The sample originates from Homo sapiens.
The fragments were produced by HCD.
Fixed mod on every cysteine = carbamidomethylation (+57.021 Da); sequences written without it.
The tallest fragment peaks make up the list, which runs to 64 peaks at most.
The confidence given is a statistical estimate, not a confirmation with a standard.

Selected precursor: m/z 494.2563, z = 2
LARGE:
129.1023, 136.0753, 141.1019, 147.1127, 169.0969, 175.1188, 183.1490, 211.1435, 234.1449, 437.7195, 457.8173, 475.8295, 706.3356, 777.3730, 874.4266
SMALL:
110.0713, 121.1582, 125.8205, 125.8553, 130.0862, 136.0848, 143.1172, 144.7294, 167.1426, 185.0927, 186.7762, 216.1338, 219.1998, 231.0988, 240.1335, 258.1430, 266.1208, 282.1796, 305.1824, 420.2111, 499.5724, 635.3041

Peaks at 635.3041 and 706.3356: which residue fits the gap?
The interval measures 71.0315 and matches alanine (A), residue mass 71.0371.

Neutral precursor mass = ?
Neutral mass = 2 × (m/z − 1.00728) = 986.498 Da.

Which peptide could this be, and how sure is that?
IPAANTGESK (confidence 99%)

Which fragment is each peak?
m/z 129.1023: y(1)-H2O
m/z 130.0862: y(1)-NH3
m/z 141.1019: int PA-CO
m/z 147.1127: y(1)
m/z 169.0969: int PA
m/z 183.1490: a(2)
m/z 211.1435: b(2)
m/z 216.1338: y(2)-H2O
m/z 234.1449: y(2)
m/z 240.1335: int PAA
m/z 282.1796: b(3)
m/z 420.2111: y(4)
m/z 437.7195: y(9)²⁺
m/z 635.3041: y(6)
m/z 706.3356: y(7)
m/z 777.3730: y(8)
m/z 874.4266: y(9)